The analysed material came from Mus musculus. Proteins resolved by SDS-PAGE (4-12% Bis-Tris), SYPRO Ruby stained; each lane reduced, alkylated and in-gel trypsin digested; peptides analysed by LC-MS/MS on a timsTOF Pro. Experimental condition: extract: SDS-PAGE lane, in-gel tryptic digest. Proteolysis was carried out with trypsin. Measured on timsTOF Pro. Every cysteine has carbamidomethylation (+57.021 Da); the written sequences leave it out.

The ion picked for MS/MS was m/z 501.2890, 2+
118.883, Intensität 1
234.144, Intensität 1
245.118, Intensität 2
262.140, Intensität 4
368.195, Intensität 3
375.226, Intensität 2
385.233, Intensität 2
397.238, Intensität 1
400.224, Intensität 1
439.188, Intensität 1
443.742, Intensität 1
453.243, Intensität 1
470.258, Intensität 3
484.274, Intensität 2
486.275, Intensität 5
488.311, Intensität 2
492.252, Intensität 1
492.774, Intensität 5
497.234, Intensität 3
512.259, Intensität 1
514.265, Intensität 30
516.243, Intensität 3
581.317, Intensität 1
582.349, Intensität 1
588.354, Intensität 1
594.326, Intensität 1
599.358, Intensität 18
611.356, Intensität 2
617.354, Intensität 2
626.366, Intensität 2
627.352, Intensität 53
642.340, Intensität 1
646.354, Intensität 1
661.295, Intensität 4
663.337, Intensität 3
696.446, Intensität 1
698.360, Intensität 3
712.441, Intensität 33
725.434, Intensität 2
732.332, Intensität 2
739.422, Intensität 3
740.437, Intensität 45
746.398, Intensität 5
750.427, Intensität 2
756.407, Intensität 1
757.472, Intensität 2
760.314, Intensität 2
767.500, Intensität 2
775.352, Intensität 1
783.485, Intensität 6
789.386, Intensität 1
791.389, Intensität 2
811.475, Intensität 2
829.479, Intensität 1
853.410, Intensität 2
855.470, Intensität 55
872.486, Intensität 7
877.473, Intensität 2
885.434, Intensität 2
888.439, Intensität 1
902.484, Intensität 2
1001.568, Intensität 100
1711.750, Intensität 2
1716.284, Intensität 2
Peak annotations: 262.140 y2 +DK | 375.226 y3 +I | 488.311 y4 +L | 617.354 y5 +E | 746.398 y6 +E | 514.265 b4 | 627.352 b5 +L | 740.437 b6 +I | 855.470 b7 +D | 245.118 y2-NH3 | 368.195 b3-NH3 | 497.234 b4-NH3 | 599.358 a5 | 712.441 a6 | 492.774 prec-NH3(2+) | 1001.568 prec
Peptide call: VREELIDK, confident
Calculated mass: 1000.5553 Da; Mass error: +8.1 ppm; Bond coverage: 6 of 7; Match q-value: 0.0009; Protein match: Isoleucine--tRNA ligase, cytoplasmic (Iars1, Q8BU30); Species: Mus musculus